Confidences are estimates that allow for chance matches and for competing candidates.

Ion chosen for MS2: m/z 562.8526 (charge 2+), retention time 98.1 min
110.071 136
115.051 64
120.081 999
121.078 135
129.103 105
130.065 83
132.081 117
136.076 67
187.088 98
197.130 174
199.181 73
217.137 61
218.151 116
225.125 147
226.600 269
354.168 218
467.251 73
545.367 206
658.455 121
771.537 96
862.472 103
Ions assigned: {"y1-H2O": 129.103, "a2": 197.130, "y2": 218.151, "b2": 225.125, "b3": 354.168, "b4": 467.251, "y5": 545.367, "y6": 658.455, "y7": 771.537}
First choice: (pyro)-QLELILTIAK (very strong, 99%)
Modified residues: cyclisation to pyroglutamate on the N-terminus; Molecular formula: C53H93N11O15; Theoretical neutral mass: 1123.6853 Da; Explained intensity: 36%; Bonds covered: 5 of 9; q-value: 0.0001; Residues the ladder does not order: Q1-L2, L6-I8, A9-K10

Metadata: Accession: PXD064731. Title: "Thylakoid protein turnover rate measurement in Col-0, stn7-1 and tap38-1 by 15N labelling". The sample material stems from Arabidopsis thaliana. Recorded for this sample: strain: Col-0; genotype: wild type; treatment: 15N metabolic labelling. Proteolysis: trypsin. Fragmentation was carried out by HCD, with Orbitrap Exploris 240 as the instrument.